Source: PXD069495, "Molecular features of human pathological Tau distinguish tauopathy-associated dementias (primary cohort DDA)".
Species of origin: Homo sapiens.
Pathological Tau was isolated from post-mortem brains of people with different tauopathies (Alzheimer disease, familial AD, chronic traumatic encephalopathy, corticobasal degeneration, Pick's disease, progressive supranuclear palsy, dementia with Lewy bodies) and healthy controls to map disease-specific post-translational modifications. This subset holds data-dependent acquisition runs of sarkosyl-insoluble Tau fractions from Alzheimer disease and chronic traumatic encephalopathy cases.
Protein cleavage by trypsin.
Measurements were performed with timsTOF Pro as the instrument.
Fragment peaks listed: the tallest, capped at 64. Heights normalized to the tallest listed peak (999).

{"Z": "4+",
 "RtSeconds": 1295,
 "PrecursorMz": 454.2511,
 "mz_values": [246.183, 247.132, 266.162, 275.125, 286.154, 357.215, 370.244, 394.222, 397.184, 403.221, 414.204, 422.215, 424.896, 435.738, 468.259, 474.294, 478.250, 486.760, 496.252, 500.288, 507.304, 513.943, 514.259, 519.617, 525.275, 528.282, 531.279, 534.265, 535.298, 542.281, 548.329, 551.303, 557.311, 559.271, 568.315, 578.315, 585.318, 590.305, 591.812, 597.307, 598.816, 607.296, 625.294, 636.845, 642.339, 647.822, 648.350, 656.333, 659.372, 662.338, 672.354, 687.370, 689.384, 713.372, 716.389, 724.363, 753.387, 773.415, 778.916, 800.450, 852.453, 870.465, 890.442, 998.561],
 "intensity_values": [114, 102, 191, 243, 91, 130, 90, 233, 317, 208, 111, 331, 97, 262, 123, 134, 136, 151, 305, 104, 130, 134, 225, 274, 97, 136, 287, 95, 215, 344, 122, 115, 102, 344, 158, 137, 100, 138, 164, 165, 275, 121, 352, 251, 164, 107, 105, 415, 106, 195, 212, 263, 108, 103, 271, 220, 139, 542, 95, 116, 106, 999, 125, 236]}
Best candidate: GSLGNIHHKPGGGQVEVK
P(correct): 99%
Modifications: none | Molecular formula: C78H128N26O24 | Calculated monoisotopic mass: 1812.9595 Da | Cleavages seen: 11 of 17 | Protein match: Microtubule-associated protein tau (MAPT, P10636) | Taxon: Homo sapiens
Fragment assignments: 246.183 y2; 357.215 y3-H2O; 397.184 int. PGGGQ; 403.221 int. HHK; 422.215 int. GNIH; 424.896 y12+++; 435.738 y9++; 474.294 y4; 496.252 int. PGGGQV; 519.617 y15+++; 525.275 b6-NH3; 557.311 y16+++; 568.315 y11++; 578.315 b12++; 585.318 y5-NH3; 636.845 y12++; 642.339 y6-NH3; 659.372 y6; 662.338 b7-NH3; 716.389 y7; 773.415 y8; 778.916 y15++; 852.453 y9-H2O; 870.465 y9; 998.561 y10